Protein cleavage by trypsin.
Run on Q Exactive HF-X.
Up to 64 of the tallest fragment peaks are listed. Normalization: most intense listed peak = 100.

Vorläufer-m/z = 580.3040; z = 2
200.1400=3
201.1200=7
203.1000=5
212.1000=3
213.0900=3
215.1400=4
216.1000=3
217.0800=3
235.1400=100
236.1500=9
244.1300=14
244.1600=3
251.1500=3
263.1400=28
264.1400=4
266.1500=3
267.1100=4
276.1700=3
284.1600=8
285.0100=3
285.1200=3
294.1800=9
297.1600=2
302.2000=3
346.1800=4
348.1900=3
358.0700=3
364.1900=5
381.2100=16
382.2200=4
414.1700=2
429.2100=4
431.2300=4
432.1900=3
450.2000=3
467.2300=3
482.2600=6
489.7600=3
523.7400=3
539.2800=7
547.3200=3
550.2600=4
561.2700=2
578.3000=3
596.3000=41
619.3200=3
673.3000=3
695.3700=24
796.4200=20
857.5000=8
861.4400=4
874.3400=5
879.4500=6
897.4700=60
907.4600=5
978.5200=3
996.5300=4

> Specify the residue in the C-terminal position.
Lysine (K)

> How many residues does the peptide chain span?
11 residues in total.

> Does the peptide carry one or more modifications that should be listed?
Nope.

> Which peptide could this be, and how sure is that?
YVTTVGGTSFK, 0.99

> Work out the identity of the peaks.
203.10 → int. TT
235.14 → a2
263.14 → b2
276.17 → y2-H2O
294.18 → y2
346.18 → b3-H2O
348.19 → y7++
364.19 → b3
381.21 → y3
482.26 → y4
489.76 → y10-H2O++
539.28 → y5
578.30 → y6-H2O
596.30 → y6
695.37 → y7
796.42 → y8
879.45 → y9-H2O
897.47 → y9
978.52 → y10-H2O
996.53 → y10

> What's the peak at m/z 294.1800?
At m/z 294.1800 the ion is y2, which denotes the last 2 residues (FK), charge 1+.

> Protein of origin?
Tripeptidyl-peptidase 1 (Tpp1, Q9EQV6), residues 384 to 394.